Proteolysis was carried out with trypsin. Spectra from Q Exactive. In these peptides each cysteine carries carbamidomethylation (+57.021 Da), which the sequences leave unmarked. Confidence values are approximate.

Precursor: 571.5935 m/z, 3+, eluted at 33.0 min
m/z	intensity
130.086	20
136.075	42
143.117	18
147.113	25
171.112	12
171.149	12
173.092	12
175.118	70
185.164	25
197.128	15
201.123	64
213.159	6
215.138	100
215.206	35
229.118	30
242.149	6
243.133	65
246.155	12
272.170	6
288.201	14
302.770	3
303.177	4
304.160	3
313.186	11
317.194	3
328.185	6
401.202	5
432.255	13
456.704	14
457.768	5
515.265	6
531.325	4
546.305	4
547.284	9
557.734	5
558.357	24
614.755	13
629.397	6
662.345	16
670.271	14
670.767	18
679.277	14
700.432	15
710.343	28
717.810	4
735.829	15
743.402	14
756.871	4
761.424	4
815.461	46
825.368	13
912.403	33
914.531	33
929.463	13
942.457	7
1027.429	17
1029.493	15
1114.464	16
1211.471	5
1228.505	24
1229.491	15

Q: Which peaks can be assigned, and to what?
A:
| m/z | ion |
|---|---|
| 130.086 | y1-NH3 |
| 136.075 | immonium Y |
| 147.113 | y1 |
| 215.138 | a2 |
| 243.133 | b2 |
| 432.255 | y3 |
| 456.704 | y7^2+ |
| 547.284 | y4 |
| 557.734 | y9^2+ |
| 614.755 | y10^2+ |
| 670.271 | y11-H2O^2+ |
| 670.767 | y11-NH3^2+ |
| 679.277 | y11^2+ |
| 710.343 | y5 |
| 825.368 | y6 |
| 912.403 | y7 |
| 1027.429 | y8 |
| 1114.464 | y9 |
| 1211.471 | y10-NH3 |
| 1228.505 | y10 |

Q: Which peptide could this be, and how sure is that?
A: LEIENSDSDYDREK
Match confidence: confident, 99%